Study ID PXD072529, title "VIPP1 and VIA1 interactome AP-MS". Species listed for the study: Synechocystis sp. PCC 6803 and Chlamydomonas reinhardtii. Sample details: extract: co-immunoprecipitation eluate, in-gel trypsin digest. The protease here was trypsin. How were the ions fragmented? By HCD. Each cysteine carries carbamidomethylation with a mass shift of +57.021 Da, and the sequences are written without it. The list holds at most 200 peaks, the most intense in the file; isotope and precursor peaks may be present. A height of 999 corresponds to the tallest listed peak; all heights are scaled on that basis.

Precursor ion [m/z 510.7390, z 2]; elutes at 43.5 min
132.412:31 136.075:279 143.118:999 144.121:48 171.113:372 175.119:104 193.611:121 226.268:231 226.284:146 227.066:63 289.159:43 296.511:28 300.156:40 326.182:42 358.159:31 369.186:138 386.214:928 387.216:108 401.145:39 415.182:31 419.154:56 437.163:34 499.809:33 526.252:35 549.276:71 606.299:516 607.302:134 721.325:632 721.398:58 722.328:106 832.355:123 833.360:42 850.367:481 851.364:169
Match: GLEN[Deamidated]GYPGGR [99%]
Modified residues: deamidation on N4
Chemical formula: C43H65N13O16
Precursor mass error: -3.7 ppm
Matched intensity: 85%
Bond coverage: 7 of 9
Precursor neutral mass: 1019.463 Da
Residues the ladder does not order: G1-L2
Annotated peaks: 143.12: a2; 386.21: y4; 721.33: y7; 606.30: y6; 850.37: y8; 171.11: b2; 136.08: immonium Y; 851.36: y8 13C; 369.19: y4-NH3; 607.30: y6 13C; 832.36: y8-H2O; 387.22: y4 13C; 722.33: y7 13C; 175.12: y1; 549.28: y5; 144.12: a2 13C; 289.16: y3; 833.36: y8-H2O 13C; 300.16: b3; 358.16: int. LEN[Deamidated]; 415.18: b4